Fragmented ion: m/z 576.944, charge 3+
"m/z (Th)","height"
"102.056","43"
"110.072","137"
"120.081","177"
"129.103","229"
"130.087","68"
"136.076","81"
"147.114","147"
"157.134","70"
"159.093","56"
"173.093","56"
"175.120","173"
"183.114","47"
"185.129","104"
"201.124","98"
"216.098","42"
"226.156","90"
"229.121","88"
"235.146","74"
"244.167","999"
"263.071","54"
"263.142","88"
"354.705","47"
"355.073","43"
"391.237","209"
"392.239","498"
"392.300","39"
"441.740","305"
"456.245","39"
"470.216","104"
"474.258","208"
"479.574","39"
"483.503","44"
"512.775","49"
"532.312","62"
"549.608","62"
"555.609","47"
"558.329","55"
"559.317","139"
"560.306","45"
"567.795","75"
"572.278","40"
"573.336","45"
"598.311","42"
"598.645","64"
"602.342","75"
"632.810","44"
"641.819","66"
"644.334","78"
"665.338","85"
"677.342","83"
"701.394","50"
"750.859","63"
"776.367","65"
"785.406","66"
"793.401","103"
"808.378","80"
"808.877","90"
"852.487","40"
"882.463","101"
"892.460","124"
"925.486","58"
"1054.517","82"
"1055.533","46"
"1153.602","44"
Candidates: {"LDM[Oxidation]AEVESHNIPTEK": "very high, 99%"}
Molecular formula: C72H117N19O28S
Monoisotopic mass: 1727.8036 Da
Measured neutral mass: 1727.810 Da
Order not fixed by the main ion series: S8-H9, N10-I11, P12-E14
Ion assignments:
* 147.114 = y1
* 474.258 = y4
* 701.394 = y6
* 925.486 = y8
* 1054.517 = y9
* 1153.602 = y10
* 641.819 = y11^2
* 677.342 = y12^2
* 750.859 = y13^2
* 808.378 = y14^2
* 229.121 = b2
* 129.103 = y1-18
* 130.087 = y1-17
* 456.245 = y4-18
* 632.810 = y11-18^2
* 201.124 = a2
* 102.056 = imm E
* 110.072 = imm H
* 808.877 = y14^2 iso1

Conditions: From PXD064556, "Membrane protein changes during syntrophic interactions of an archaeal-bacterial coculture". The study covers Nitratidesulfovibrio vulgaris str. Hildenborough and Methanococcus maripaludis S2. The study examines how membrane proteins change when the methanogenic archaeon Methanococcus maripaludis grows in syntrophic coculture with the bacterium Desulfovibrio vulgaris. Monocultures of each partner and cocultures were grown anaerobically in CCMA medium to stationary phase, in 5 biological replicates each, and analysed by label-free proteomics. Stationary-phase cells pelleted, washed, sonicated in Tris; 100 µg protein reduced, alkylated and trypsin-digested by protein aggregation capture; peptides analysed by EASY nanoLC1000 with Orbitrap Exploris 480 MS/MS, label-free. Sample conditions: material: whole cells; medium: CCMA medium, anaerobic, 37 °C; time: stationary phase. The sample was digested using trypsin. Fragmentation was carried out by HCD, with Orbitrap Exploris 480 as the instrument.